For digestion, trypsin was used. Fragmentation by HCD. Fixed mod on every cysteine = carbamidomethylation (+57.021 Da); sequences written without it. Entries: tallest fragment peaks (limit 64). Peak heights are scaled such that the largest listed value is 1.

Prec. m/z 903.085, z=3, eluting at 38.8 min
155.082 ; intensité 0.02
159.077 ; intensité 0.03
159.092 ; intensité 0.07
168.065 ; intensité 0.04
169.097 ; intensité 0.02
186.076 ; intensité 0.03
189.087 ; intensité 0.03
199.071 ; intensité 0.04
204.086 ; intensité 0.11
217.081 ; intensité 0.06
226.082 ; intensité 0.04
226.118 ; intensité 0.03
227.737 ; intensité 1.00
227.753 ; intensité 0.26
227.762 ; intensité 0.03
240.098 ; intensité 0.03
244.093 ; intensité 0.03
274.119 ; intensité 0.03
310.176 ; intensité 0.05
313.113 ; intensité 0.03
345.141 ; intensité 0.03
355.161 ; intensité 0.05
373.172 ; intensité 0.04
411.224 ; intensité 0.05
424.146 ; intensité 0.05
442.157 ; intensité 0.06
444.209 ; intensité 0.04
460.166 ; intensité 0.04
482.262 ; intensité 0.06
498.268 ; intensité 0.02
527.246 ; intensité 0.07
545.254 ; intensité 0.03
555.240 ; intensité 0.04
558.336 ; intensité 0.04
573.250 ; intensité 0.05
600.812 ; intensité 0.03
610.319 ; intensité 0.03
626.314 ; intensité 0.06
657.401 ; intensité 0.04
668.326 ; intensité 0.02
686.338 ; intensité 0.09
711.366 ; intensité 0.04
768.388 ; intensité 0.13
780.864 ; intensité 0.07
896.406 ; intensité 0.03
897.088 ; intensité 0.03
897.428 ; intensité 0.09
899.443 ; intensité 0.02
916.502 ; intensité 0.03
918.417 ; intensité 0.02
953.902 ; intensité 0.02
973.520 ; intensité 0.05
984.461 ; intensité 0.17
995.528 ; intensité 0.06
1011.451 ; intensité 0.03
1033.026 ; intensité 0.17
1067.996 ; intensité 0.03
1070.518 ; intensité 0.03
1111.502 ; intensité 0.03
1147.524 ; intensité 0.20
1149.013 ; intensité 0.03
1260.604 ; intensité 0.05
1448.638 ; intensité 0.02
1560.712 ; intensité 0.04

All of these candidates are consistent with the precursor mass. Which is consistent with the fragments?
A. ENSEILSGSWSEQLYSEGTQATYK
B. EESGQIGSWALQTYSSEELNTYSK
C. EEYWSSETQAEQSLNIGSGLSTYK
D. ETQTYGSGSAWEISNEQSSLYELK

Option A. The number of matched b and y ions is 17 for A, 1 for B, 2 for C and 0 for D.

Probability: 0.99
Assigned peaks: 1147.524 -> y(10), 984.461 -> y(9), 768.388 -> y(7), 897.428 -> y(8), 686.338 -> b(6), 159.092 -> Imm-W, 482.262 -> y(4), 442.157 -> b(4)-H2O, 573.250 -> b(5), 310.176 -> y(2), 411.224 -> y(3), 1260.604 -> y(11), 555.240 -> b(5)-H2O, 711.366 -> y(6), 226.082 -> b(2)-H2O, 444.209 -> int. NSEI, 460.166 -> b(4), 1560.712 -> b(14), 1011.451 -> y(18)(2+), 345.141 -> int. SEQ, 244.093 -> b(2), 545.254 -> a(5), 1067.996 -> y(19)(2+), 610.319 -> y(5), 313.113 -> b(3)-H2O, 668.326 -> b(6)-H2O
Probably mixed in: GAGAASSTDSLDTLSNGPEGCVVAAVAAR, charge 3, m/z 902.10; its peaks: 558.336 -> y(6), 657.401 -> y(7), 916.502 -> y(9), 918.417 -> b(11), 973.520 -> y(10), 1448.638 -> b(16)